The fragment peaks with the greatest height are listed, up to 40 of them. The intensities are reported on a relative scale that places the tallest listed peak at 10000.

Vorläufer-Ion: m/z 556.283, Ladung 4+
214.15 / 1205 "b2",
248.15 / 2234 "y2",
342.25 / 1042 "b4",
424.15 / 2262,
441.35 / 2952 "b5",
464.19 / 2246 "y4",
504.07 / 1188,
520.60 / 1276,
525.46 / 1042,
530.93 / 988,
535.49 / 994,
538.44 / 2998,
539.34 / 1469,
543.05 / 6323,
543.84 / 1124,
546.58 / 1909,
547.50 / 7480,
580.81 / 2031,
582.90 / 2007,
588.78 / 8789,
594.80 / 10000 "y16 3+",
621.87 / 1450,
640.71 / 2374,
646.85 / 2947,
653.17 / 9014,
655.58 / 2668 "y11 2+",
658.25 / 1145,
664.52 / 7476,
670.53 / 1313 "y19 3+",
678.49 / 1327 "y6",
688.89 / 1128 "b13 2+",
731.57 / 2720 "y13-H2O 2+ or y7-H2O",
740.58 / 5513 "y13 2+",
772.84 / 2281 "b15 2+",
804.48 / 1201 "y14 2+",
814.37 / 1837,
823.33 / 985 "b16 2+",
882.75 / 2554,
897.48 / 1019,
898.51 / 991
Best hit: VNAGVSSQGLYHYPATITDTK [0.99]
Modifications: none | Calculated monoisotopic mass: 2221.1015 Da | Intensity explained: 35% | Cleavages seen: 11 of 20 | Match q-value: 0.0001 | Neutral mass: 2221.103 Da

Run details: The sample analysed here came from Verticillium longisporum. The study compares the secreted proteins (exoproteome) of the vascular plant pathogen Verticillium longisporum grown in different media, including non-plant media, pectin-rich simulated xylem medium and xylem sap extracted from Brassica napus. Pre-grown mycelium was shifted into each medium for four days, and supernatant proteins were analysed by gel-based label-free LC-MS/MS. Recorded for this sample: strain: Vl43; material: culture supernatant (exoproteome); medium: simulated xylem medium; time: 4 days in test medium after 4 days pre-culture. Digestion of the proteins employed trypsin. Acquired on LTQ Orbitrap Velos with CID. Expect fragment mass errors of up to 0.5 m/z.